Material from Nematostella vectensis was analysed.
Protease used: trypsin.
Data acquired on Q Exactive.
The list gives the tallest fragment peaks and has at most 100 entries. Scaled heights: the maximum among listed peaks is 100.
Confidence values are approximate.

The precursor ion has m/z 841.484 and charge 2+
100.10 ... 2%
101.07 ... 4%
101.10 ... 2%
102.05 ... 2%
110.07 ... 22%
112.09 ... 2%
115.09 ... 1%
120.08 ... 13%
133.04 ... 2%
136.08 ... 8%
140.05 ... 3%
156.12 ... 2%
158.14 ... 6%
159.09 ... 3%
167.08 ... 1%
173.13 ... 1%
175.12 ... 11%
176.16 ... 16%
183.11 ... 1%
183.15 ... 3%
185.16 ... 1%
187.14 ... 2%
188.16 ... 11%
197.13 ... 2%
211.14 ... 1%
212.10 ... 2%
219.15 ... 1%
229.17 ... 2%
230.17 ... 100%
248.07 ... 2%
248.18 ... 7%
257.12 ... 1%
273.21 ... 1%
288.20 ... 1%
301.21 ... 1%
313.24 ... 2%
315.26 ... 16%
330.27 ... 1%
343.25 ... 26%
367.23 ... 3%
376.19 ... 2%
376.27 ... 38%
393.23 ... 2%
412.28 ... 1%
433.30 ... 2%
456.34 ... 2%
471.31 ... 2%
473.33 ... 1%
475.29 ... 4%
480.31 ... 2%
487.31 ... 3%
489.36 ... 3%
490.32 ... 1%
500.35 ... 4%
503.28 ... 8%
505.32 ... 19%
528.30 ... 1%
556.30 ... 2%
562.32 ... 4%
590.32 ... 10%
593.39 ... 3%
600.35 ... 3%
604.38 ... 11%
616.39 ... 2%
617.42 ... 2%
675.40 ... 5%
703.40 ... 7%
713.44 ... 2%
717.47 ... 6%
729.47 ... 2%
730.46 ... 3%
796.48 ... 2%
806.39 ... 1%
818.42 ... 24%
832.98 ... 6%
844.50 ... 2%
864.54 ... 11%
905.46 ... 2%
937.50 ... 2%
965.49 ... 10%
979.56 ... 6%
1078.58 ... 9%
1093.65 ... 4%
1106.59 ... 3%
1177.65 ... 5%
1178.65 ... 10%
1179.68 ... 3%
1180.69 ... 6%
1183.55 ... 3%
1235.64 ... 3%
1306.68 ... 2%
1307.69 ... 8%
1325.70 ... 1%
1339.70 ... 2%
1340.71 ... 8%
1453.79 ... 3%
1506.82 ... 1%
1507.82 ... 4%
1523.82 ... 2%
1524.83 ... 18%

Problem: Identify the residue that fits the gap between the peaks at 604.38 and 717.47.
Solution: Between the peaks lies a gap of 113.09, matching leucine or isoleucine (L/I), for which the residue mass is 113.08.

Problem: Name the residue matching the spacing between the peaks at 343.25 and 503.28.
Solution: Gap of 160.03 observed, consistent with residue mass 160.03 for cysteine (C) with carbamidomethylation.

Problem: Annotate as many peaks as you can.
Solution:
376.27: y1 +K[TMT6plex]
505.32: y2 +E
604.38: y3 +V
717.47: y4 +L
864.54: y5 +F
979.56: y6 +D
1179.68: y8 +SI
1339.70: y9 +C[Carbamidomethyl]
343.25: b1 +[TMT6plex]-L
503.28: b2 +C[Carbamidomethyl]
590.32: b3 +S
703.40: b4 +I
818.42: b5 +D
965.49: b6 +F
1078.58: b7 +L
1177.65: b8 +V
1306.68: b9 +E
487.31: y2-H2O
315.26: a1
475.29: a2
562.32: a3
675.40: a4
937.50: a6
376.19: internal-IDF
102.05: Imm-E
120.08: Imm-F
133.04: Imm-C(cam)
230.17: whole tag

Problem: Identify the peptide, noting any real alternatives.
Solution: [TMT6plex]-LC[Carbamidomethyl]SIDFLVEK[TMT6plex] [0.99]

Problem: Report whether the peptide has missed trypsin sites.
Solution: Missed sites: 0.

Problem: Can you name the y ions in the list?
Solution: y1, y2, y3, y4, y5, y6, y8 and y9.

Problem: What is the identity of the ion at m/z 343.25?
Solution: The annotation at m/z 343.25 is b1, which stands for the first residue (L), charge 1+.